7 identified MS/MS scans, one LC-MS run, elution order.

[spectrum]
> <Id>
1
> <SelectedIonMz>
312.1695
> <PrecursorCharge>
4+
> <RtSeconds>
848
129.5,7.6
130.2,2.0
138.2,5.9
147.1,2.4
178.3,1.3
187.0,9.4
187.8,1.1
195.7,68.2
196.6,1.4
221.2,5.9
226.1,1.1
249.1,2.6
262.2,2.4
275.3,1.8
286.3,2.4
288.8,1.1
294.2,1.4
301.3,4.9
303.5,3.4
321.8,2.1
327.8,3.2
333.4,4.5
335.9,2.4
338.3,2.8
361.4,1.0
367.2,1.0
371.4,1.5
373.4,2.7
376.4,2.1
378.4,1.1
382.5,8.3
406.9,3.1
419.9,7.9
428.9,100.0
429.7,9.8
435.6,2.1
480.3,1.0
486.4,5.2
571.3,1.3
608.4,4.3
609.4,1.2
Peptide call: TFKGHVADDKK
Estimated probability: 99%
Close rivals: none in contention
Modifications: none
Matched intensity: 68%
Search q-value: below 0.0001
Fragment ions:
m/z 147.1: y1
m/z 195.7: y3^2
m/z 221.2: a2
m/z 249.1: b2
m/z 335.9: b6^2
m/z 338.3: y6^2
m/z 382.5: y10^3
m/z 406.9: y7^2
m/z 428.9: b8^2
m/z 486.4: b9^2

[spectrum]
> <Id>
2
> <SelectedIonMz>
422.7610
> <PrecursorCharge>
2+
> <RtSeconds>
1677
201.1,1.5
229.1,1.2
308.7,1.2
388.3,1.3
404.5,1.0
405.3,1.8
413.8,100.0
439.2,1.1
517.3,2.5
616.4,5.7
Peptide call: EVVELKK
Estimated probability: 99%
Close rivals: none in contention
Modifications: none
Matched intensity: 93%
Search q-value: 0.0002
Fragment ions:
m/z 388.3: y3
m/z 413.8: precursor-H2O^2
m/z 517.3: y4
m/z 616.4: y5

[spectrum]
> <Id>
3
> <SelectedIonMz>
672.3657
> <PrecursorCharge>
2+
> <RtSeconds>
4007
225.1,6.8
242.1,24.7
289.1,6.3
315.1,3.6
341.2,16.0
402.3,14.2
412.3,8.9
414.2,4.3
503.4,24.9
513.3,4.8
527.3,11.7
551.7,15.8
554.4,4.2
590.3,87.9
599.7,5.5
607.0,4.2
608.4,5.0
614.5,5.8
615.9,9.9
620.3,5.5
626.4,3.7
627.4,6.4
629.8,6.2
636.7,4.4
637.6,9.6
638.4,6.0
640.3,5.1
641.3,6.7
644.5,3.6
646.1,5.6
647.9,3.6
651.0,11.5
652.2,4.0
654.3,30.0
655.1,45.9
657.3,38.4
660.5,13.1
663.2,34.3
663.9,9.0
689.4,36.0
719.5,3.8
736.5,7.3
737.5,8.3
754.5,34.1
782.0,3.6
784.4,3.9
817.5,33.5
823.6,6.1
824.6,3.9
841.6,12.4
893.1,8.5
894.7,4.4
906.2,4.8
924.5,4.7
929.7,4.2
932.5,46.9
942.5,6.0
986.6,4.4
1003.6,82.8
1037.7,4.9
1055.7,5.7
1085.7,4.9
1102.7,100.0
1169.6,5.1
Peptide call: LQVADQVSTLNR
Estimated probability: 99%
Close rivals: none in contention
Modifications: none
Matched intensity: 70%
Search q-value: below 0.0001
Fragment ions:
m/z 225.1: b2-NH3
m/z 242.1: b2
m/z 289.1: y2
m/z 341.2: b3
m/z 402.3: y3
m/z 412.3: b4
m/z 503.4: y4
m/z 527.3: b5
m/z 551.7: y10^2
m/z 590.3: y5
m/z 615.9: y11^2
m/z 627.4: a6
m/z 663.2: precursor-H2O^2
m/z 689.4: y6
m/z 736.5: b7-H2O
m/z 737.5: b7-NH3
m/z 754.5: b7
m/z 817.5: y7
m/z 823.6: b8-H2O
m/z 841.6: b8
m/z 924.5: b9-H2O
m/z 932.5: y8
m/z 942.5: b9
m/z 986.6: y9-NH3
m/z 1003.6: y9
m/z 1037.7: b10-H2O
m/z 1055.7: b10
m/z 1102.7: y10
m/z 1169.6: b11

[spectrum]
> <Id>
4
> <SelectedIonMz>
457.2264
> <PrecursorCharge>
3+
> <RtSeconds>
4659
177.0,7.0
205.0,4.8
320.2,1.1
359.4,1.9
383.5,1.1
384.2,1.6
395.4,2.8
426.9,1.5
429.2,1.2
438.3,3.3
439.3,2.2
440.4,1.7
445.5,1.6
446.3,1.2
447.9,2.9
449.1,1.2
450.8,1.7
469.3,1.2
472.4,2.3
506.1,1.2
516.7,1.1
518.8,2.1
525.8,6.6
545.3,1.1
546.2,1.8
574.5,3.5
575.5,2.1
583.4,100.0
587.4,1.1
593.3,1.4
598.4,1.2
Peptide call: GFDEKAFEEVAK
Estimated probability: 90%
Close rivals: none in contention
Modifications: none
Matched intensity: 74%
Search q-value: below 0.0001
Fragment ions:
m/z 177.0: a2
m/z 205.0: b2
m/z 438.3: y11^3
m/z 525.8: y9^2
m/z 583.4: y10^2

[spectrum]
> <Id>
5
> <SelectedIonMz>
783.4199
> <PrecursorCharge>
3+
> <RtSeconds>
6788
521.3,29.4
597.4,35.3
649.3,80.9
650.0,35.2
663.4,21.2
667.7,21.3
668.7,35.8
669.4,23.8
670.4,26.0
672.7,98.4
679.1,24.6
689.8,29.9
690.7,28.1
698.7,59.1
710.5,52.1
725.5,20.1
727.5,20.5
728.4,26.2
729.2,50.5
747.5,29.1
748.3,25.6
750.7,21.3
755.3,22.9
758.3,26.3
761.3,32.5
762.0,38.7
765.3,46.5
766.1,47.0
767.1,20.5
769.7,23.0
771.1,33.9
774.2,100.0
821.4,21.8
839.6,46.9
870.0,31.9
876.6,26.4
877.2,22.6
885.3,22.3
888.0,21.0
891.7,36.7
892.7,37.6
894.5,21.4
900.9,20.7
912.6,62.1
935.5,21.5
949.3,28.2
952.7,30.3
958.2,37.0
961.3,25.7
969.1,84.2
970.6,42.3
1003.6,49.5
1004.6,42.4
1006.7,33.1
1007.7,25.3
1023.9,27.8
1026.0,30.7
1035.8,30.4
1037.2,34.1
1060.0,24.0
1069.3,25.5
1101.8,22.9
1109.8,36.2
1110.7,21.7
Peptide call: NPSILASENGKDVAIEIYSLSK
Estimated probability: 99%
Close rivals: none in contention
Modifications: none
Matched intensity: 24%
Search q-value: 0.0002
Fragment ions:
m/z 597.4: y5
m/z 663.4: b13^2
m/z 710.5: y6
m/z 755.3: b15^2
m/z 839.6: y7
m/z 876.6: b17^2
m/z 877.2: y16^2
m/z 912.6: y17^2
m/z 935.5: y8-NH3
m/z 952.7: y8
m/z 958.2: b18^2
m/z 969.1: y18^2
m/z 1026.0: y19^2
m/z 1069.3: y20^2
m/z 1101.8: b21^2

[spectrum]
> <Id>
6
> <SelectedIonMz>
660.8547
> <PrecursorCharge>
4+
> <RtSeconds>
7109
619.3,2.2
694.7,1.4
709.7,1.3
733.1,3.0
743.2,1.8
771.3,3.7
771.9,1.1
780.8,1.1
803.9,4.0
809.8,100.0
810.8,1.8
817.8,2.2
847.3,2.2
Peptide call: TIDDDLLFDIARGNKDHVASALIK
Estimated probability: 90%
Close rivals: none in contention
Modifications: none
Matched intensity: 81%
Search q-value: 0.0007
Fragment ions:
m/z 809.8: y22^3
m/z 847.3: y23^3

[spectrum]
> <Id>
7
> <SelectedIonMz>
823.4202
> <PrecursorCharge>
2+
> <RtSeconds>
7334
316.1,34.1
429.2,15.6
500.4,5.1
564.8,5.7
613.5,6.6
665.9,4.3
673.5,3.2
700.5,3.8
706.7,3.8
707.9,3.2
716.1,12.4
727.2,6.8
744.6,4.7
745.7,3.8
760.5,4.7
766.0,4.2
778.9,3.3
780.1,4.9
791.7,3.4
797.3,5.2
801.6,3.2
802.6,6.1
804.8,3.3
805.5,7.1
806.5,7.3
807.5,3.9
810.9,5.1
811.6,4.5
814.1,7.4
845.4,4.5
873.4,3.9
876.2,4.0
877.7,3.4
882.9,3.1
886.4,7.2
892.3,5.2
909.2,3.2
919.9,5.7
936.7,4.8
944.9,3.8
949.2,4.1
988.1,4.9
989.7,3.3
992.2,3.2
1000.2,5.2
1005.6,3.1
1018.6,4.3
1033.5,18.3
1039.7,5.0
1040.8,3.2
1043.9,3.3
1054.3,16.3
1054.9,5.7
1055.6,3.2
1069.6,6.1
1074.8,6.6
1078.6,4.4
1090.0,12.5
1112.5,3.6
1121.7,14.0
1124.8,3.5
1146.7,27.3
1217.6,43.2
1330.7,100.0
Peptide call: LDDVDKEAFLALPEA
Estimated probability: 90%
Close rivals: none in contention
Modifications: none
Matched intensity: 49%
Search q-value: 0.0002
Fragment ions:
m/z 316.1: y3 or a3
m/z 429.2: y4
m/z 500.4: y5
m/z 613.5: y6
m/z 760.5: y7
m/z 886.4: b8
m/z 1033.5: b9
m/z 1146.7: b10
m/z 1217.6: b11
m/z 1330.7: b12

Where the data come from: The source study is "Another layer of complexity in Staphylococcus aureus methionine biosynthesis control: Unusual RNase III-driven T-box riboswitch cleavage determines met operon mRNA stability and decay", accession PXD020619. Taxon: Staphylococcus aureus subsp. aureus str. Newman. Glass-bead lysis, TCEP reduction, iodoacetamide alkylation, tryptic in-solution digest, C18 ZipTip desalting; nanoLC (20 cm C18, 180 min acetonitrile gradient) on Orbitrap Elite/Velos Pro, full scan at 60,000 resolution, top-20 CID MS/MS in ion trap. For digestion, trypsin was used. Fragmentation | CID. MS2 resolution: low (0.5 m/z tolerance).